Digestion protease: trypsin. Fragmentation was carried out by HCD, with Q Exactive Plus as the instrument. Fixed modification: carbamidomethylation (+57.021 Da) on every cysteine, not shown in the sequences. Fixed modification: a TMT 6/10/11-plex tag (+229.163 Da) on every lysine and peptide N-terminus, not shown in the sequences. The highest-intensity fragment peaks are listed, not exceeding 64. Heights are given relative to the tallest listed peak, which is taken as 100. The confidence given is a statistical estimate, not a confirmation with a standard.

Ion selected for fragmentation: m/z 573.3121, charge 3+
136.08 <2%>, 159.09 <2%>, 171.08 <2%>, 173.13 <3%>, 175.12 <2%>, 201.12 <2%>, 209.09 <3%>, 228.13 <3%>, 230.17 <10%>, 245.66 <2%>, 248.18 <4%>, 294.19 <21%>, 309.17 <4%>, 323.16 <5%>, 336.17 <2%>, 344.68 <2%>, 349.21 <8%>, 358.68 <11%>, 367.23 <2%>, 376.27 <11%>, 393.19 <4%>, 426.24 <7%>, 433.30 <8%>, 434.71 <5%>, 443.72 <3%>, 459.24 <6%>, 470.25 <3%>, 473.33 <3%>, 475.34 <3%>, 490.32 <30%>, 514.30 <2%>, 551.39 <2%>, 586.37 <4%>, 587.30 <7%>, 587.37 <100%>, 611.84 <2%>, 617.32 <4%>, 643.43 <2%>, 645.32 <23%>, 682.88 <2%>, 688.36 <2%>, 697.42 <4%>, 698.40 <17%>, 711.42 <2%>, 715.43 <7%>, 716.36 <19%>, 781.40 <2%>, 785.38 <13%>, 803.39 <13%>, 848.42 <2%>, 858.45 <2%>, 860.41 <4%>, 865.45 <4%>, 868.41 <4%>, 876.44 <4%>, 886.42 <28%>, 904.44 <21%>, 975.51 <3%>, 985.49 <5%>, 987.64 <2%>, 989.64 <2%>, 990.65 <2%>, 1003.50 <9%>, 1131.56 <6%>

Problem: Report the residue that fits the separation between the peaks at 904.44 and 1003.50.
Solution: The gap is 99.06, which matches valine (V), residue mass 99.07.

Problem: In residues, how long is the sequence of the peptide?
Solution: Number of residues: 12.

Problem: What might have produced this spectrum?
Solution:
#1 DNWASTVQPGGK, probability 0.99

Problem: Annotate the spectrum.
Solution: y4 = 587.37 | y3 = 490.32 | b6-H2O = 886.42 | b3 = 645.32 | b6 = 904.44 | y4++ = 294.19 | b4 = 716.36 | y5-NH3 = 698.40 | b5 = 803.39 | b5-H2O = 785.38 | y1 = 376.27 | cleaved tag = 230.17 | b7 = 1003.50 | y2 = 433.30 | y5 = 715.43 | TVQP internal = 426.24 | b8 = 1131.56 | b2 = 459.24 | b7-H2O = 985.49 | a6 = 876.44 | a3 = 617.32 | VQ internal = 228.13 | TV-CO internal = 173.13 | a7 = 975.51 | a4 = 688.36 | TV internal = 201.12 | imm. W = 159.09 | y3++ = 245.66

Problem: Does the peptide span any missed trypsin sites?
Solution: None were missed.

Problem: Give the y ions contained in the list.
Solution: y1, y2, y3, y4 and y5.